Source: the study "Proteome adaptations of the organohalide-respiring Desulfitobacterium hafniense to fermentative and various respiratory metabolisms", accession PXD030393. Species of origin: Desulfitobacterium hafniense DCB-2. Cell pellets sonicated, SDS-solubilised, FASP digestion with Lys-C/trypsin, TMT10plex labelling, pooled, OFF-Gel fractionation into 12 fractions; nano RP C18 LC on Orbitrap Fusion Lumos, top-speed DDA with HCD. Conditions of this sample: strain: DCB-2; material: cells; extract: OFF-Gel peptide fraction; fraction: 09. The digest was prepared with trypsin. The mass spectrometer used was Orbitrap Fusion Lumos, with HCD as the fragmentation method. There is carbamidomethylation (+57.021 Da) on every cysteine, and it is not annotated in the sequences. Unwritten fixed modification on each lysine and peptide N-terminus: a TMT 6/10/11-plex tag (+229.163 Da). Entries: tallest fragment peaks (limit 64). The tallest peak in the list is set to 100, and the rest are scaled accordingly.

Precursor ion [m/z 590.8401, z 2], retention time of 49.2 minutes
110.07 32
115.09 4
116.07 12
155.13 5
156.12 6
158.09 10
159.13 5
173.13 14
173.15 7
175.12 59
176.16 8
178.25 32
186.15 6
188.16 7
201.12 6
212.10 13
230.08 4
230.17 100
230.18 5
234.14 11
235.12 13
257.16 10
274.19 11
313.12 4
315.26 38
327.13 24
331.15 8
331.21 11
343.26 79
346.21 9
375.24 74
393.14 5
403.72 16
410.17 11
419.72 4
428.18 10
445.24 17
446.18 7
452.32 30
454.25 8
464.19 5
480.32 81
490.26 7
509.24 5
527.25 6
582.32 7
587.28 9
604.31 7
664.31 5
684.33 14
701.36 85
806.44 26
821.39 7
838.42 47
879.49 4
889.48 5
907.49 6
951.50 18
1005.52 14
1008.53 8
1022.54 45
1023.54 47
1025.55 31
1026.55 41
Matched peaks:
y1: 175.12
y2: 274.19
y3: 375.24
y4: 490.26
y5: 604.31
y6: 701.36
y7: 838.42
y7(2+): 419.72
b1: 343.26
b2: 480.32
b4(2+): 346.21
b5: 806.44
b5(2+): 403.72
b6: 907.49
b6(2+): 454.25
y1-NH3: 158.09
y2-NH3: 257.16
y5-NH3: 587.28
y6-NH3: 684.33
y7-NH3: 821.39
b6-H2O: 889.48
b6-H2O(2+): 445.24
a1: 315.26
a2: 452.32
a6: 879.49
parent-NH3(2+): 582.32
int TV-CO: 173.13
int TV: 201.12
int PN: 212.10
int ND: 230.08
int HP: 235.12
int PND: 327.13
int PNDT: 428.18
int HPND: 464.19
int PNDTV: 527.25
imm H: 110.07
intact tag: 230.17
Sequence: LHPNDTVR
Assignment confidence: firm, 99%
PTMs: only the fixed ones | Chemical formula: C48[13C]4H86N15[15N]O15 | Calculated mass: 1179.6563 Da | Bond coverage: 7 of 7 | Protein: tRNA dimethylallyltransferase (miaA, B8FWE4) | Taxon: Desulfitobacterium hafniense